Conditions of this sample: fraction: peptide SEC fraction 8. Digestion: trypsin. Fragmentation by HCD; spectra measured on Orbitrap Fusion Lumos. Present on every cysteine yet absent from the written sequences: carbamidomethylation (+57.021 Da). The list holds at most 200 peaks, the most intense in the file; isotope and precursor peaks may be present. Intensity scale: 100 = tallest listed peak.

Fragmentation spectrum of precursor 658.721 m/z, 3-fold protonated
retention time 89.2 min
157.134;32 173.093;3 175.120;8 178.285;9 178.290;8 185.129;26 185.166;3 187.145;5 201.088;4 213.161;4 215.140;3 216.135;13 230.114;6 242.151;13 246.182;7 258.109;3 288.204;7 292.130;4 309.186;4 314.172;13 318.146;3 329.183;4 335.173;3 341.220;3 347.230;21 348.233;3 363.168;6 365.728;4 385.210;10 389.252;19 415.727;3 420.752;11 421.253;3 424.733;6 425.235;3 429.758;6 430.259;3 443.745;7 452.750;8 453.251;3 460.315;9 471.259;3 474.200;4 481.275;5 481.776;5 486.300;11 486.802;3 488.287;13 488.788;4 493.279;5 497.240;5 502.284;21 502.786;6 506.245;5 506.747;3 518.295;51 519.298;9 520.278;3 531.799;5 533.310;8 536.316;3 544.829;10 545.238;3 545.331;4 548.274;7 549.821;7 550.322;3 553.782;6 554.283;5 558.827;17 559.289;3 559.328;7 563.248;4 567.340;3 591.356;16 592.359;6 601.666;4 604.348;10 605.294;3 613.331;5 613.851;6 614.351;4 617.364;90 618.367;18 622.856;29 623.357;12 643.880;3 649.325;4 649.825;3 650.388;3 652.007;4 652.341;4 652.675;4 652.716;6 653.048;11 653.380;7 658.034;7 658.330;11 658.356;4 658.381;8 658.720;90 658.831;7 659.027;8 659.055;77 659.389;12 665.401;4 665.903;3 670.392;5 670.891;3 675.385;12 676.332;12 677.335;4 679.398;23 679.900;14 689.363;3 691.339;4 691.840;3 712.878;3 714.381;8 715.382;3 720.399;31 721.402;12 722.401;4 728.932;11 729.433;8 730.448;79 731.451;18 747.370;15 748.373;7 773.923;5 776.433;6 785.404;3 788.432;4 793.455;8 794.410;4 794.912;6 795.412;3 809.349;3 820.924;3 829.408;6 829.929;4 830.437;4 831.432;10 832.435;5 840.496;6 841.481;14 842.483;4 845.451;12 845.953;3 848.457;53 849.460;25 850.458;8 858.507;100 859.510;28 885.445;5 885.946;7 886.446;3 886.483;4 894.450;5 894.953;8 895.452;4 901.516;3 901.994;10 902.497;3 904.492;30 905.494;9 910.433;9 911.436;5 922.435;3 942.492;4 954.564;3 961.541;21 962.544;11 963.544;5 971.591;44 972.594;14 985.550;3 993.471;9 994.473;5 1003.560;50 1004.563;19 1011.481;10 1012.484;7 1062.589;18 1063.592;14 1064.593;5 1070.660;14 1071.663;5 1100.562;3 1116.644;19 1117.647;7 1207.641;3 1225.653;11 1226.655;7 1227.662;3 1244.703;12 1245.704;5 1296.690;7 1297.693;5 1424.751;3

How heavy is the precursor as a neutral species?
Neutral mass: 1973.141 Da; formula: (m/z − 1.00728) × 3.

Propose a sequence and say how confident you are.
#1 SKFGLAATQVLQLVETLR, probability 0.99

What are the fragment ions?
{"858.507": "y7+", "658.720": "precursor+++", "617.364": "y5+", "730.448": "y6+", "659.055": "precursor+++ 13C", "518.295": "y4+", "1003.560": "b10+", "971.591": "y8+", "157.134": "LA-CO internal", "904.492": "b9+", "622.856": "b12++", "859.510": "y7+ 13C", "185.129": "LA internal", "679.398": "b13++", "502.284": "b10++", "1116.644": "b11+", "389.252": "y3+", "1004.563": "b10+ 13C", "731.451": "y6+ 13C", "618.367": "y5+ 13C", "558.827": "b11++", "591.356": "y10-NH3++", "1070.660": "y9+", "972.594": "y8+ 13C", "679.900": "b13++ 13C", "841.481": "y7-NH3+", "242.151": "LQ internal", "216.135": "b2+", "1244.703": "b12+", "659.389": "precursor+++ 13C2", "675.385": "b7+", "623.357": "b12++ 13C", "728.932": "b14++", "486.300": "y8++", "653.048": "precursor-NH3+++", "420.752": "y7-H2O++", "604.348": "b6+", "519.298": "y4+ 13C", "905.494": "b9+ 13C", "729.433": "b14++ 13C", "533.310": "b5+", "793.455": "b15++", "175.120": "y1+", "452.750": "b9++", "288.204": "y2+", "653.380": "precursor-NH3+++ 13C", "1117.647": "b11+ 13C", "443.745": "b9-H2O++", "549.821": "b11-H2O++", "559.328": "b11++ 13C", "502.786": "b10++ 13C", "613.851": "b12-H2O++", "840.496": "y7-H2O+", "429.758": "y7++", "776.433": "b8+", "230.114": "TQ internal", "652.716": "precursor-H2O+++", "1071.663": "y9+ 13C", "493.279": "b10-H2O++", "670.392": "b13-H2O++", "1245.704": "b12+ 13C", "187.145": "TL-CO internal", "614.351": "b12-H2O++ 13C", "365.728": "y6++", "213.161": "VL internal", "886.483": "b9-H2O+", "329.183": "TQV internal", "842.483": "y7-NH3+ 13C", "309.186": "y5++", "954.564": "y8-NH3+", "550.322": "b11-H2O++ 13C", "185.166": "VL-CO internal", "173.093": "AT internal", "670.891": "b13-H2O++ 13C", "985.550": "b10-H2O+", "486.802": "y8++ 13C", "215.140": "TL internal", "421.253": "y7-H2O++ 13C", "341.220": "QVL internal", "650.388": "y11++", "453.251": "b9++ 13C", "430.259": "y7++ 13C"}

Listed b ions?
b2, b5, b6, b7, b8, b9, b10, b11, b12, b13, b14 and b15.

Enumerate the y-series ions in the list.
y1, y2, y3, y4, y5, y6, y7, y8, y9 and y11.